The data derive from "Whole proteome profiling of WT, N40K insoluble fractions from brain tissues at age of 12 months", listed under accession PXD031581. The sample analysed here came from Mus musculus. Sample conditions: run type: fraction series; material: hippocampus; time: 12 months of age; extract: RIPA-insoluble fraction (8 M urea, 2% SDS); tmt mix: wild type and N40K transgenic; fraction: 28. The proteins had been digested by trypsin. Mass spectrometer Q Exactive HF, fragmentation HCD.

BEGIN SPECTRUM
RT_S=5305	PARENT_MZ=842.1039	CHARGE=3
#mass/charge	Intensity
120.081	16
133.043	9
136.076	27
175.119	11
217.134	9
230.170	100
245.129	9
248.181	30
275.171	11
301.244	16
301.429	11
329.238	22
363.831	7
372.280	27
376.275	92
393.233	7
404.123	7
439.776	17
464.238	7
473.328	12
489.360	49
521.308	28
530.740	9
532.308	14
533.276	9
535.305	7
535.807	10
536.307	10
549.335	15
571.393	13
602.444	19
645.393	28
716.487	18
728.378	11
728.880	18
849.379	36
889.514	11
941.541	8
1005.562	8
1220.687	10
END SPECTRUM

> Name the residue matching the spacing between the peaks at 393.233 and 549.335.
With a residue mass of 156.101, arginine (R) matches the gap of 156.102.

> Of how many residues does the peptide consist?
16 residues long.

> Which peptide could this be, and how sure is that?
* (tmt)-YRIPFYM(ox)STDC(cam)ENLLK(tmt) [99%]

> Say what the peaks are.
y1+ 376.275
y2+ 489.360
y3+ 602.444
y4+ 716.487
y6+ 1005.562
b1+ 393.233
b2+ 549.335
b2++ 275.171
b6++ 535.305
b2-NH3+ 532.308
b3-NH3+ 645.393
b5-NH3+ 889.514
internal-PF-CO 217.134
internal-PF 245.129
internal-C(cam)EN 404.123
imm. F 120.081
imm. C(cam) 133.043
imm. Y 136.076
whole tag 230.170

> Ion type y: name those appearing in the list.
y1, y2, y3, y4 and y6.

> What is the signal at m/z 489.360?
Ion: y2+. m/z: 489.360. Corresponds to the last 2 residues (LK), charge 1+.